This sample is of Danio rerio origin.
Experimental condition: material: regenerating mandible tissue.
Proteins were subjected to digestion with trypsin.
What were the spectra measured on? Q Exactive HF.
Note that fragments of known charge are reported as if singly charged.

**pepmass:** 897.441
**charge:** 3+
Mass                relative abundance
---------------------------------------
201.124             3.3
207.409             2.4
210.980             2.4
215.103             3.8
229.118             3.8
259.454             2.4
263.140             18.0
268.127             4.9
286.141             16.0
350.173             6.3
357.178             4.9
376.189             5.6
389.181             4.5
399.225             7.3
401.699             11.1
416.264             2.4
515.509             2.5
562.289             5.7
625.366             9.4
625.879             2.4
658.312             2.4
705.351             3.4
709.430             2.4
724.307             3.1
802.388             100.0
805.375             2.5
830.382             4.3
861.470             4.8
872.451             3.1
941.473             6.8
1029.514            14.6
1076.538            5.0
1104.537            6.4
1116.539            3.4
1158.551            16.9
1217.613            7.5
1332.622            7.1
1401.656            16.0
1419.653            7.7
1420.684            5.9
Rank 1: (ac)-ATAIYLEHYLDSIENLPC(cam)ELQR
Confidence in the match: high
Modifications: acetylation on the N-terminus and carbamidomethylation on C18 | Molecular formula: C119H184N30O39S | Share of listed intensity explained: 73% | Bond coverage: 13 of 21 | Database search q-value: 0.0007 | Species: Danio rerio | Residues the ladder does not order: A1-T2, L6-H8, N15-L16, P17-E19, L20-R22
Peak assignments:
201.124 → internal-SI
215.103 → b2
229.118 → internal-LD
268.127 → b3-H2O
286.141 → b3
357.178 → internal-IEN
399.225 → b4
401.699 → y6(2+)
416.264 → y3
562.289 → b5
802.388 → y6
941.473 → b8
1029.514 → y8
1076.538 → a9
1104.537 → b9
1158.551 → y9
1217.613 → b10
1332.622 → b11
1401.656 → b12-H2O
1419.653 → b12